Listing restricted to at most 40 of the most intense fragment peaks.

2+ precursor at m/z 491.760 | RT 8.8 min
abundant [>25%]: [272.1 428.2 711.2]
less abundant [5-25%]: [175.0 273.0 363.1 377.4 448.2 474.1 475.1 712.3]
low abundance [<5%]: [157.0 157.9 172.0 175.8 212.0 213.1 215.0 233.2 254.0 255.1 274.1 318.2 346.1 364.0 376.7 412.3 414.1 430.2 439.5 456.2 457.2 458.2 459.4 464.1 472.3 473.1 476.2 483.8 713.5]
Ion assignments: 175.0 = y1; 254.0 = y2-H2O; 255.1 = y2-NH3; 272.1 = y2 or a3; 711.2 = b7; 712.3 = b7 iso1
Proposed sequence: GQNAPKDPR - more likely than not, 80%

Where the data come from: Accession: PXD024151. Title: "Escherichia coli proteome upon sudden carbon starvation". Biological source: Escherichia coli. Sample details: material: cells. Digestion was done with trypsin. Instrument: LTQ Orbitrap Elite, CID. Low-resolution MS/MS; allow 0.5 m/z on fragment masses.